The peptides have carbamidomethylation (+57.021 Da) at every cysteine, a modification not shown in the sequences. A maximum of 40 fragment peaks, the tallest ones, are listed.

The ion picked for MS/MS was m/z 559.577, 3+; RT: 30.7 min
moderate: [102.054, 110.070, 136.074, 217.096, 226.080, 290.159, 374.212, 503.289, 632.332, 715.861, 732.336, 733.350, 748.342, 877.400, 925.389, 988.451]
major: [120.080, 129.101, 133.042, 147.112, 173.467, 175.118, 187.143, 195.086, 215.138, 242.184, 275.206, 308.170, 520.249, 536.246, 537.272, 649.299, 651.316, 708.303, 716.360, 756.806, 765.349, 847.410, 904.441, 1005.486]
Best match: FNTDKDCM(+15.99)IACSAK
Reliability: weak, 60%
Other possibilities: anything else (weak, 40%)
Ion assignments: 120.080 -> imm(F); 129.101 -> y1-H2O; 133.042 -> imm(C(cam)); 147.112 -> y1; 536.246 -> y5; 708.303 -> y12++; 756.806 -> b13-H2O++

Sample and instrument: Sample: Labeo rohita. The sample: material: intestine tissue; treatment: vehicle (PBS injection); time: 48 hours post infection. The peptides result from digestion with trypsin. For these measurements the instrument was Orbitrap Fusion and fragmentation was done by HCD.